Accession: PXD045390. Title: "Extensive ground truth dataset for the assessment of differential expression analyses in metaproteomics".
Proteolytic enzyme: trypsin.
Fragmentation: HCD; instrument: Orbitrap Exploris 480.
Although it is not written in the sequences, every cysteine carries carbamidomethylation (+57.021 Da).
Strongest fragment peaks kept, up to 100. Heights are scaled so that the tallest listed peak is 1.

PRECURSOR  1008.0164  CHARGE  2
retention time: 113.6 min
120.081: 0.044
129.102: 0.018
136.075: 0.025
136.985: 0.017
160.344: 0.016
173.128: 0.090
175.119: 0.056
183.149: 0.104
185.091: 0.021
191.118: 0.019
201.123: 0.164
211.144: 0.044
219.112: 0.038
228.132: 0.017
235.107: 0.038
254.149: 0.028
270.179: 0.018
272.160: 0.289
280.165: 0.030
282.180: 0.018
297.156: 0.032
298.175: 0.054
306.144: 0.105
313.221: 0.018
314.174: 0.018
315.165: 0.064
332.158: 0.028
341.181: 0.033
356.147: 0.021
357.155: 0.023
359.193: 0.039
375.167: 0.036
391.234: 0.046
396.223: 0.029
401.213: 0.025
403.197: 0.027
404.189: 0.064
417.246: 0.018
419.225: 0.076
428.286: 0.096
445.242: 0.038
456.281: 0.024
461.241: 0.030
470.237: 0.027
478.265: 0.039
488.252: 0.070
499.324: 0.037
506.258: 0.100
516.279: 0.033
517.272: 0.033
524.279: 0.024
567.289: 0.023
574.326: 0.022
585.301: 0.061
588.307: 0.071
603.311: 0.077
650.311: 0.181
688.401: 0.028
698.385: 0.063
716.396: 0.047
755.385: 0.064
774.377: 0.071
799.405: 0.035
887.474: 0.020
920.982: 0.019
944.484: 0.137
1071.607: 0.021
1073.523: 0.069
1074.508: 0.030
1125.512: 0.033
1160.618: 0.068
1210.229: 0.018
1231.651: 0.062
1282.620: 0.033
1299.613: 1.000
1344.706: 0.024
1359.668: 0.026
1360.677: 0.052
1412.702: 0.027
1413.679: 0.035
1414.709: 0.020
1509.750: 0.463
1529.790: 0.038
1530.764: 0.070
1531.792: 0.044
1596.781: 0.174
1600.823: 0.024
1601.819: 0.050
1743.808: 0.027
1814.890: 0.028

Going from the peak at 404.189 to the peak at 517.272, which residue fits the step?
With a residue mass of 113.084, leucine or isoleucine (L/I) matches the gap of 113.083.

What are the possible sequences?
SIAFSPIPEEGLGEAINDR
Reliability: good, 90%

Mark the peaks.
immonium F = 120.081, a2 = 173.128, y1 = 175.119, int PI-CO = 183.149, int SP = 185.091, int AF-CO = 191.118, b2 = 201.123, int PI = 211.144, int AF = 219.112, int IN = 228.132, int FS = 235.107, b3-H2O = 254.149, b3 = 272.160, int SPI-H2O = 280.165, int SPI = 298.175, int AFS = 306.144, int FSP = 332.158, int PEE = 356.147, a4 = 391.234, b4-H2O = 401.213, int AFSP = 403.197, y3 = 404.189, b4 = 419.225, int FSPI = 445.242, a5 = 478.265, b5-H2O = 488.252, b5 = 506.258, y4 = 517.272, b6-H2O = 585.301, y5 = 588.307, b6 = 603.311, y12++ = 650.311, a7 = 688.401, b7-H2O = 698.385, b7 = 716.396, y14++ = 755.385, y7 = 774.377, y9 = 944.484, y10 = 1073.523, y12 = 1299.613, y13 = 1412.702, y14 = 1509.750, y15 = 1596.781, y17 = 1814.890

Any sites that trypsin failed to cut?
Missed cleavages: none.

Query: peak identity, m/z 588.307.
The peak at m/z 588.307 is the ion y5, which here means the last 5 residues (AINDR), charge 1+.